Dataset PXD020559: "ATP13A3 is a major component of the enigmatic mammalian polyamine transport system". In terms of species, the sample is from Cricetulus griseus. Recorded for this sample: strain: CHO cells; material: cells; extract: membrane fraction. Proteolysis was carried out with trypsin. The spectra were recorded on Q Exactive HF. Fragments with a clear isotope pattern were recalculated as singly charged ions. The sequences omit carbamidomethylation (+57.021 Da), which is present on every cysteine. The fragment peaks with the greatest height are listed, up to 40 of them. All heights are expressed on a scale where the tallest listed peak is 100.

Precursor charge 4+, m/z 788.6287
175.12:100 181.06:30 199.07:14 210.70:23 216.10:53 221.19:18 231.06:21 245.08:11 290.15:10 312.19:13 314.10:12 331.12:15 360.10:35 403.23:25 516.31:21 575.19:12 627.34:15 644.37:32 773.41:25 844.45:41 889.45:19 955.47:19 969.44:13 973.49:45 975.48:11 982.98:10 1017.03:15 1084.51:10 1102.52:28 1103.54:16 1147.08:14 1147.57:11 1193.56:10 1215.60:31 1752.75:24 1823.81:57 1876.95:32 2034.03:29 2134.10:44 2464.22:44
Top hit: unassigned